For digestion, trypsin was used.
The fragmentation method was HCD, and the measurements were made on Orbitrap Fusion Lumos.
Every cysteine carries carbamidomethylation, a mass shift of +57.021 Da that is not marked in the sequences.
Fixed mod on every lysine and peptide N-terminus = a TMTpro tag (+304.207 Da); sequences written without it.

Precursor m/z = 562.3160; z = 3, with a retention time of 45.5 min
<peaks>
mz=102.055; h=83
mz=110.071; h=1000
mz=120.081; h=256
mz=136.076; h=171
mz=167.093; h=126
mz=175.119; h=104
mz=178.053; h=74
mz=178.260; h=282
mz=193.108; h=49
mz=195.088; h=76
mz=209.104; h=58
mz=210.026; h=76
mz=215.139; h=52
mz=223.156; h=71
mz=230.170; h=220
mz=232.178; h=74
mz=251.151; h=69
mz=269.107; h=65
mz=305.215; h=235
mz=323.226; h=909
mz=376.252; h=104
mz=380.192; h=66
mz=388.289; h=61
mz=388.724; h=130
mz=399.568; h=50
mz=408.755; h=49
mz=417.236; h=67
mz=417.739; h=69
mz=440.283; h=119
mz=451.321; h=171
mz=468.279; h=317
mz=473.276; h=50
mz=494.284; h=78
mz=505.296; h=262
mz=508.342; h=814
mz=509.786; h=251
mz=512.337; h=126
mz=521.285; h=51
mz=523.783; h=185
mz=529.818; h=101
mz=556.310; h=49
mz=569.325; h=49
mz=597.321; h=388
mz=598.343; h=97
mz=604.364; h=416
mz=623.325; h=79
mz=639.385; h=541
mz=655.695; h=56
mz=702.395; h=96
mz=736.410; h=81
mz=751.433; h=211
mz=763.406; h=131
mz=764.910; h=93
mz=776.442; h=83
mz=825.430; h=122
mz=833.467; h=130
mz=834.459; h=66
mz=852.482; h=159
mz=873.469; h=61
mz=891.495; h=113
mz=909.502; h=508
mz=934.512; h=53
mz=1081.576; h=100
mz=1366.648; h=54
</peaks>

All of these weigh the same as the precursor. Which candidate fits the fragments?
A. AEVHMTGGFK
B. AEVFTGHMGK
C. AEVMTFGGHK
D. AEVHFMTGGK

B fits best.

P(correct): 0.99
Explained peaks: E immonium 102.055; H immonium 110.071; F immonium 120.081; internal-GH-CO 167.093; internal-GH 195.088; internal-HM 269.107; whole tag 305.215; b1 376.252; y4++ 388.724; y5++ 417.236; y5++ isotope 417.739; y1 451.321; b2 505.296; y2 508.342; b7++ 523.783; prec-H2O+++ 556.310; b3 604.364; y3 639.385; b4 751.433; y4 776.442; y5 833.467; b5 852.482; b6-H2O 891.495; b6 909.502; y6 934.512; y7 1081.576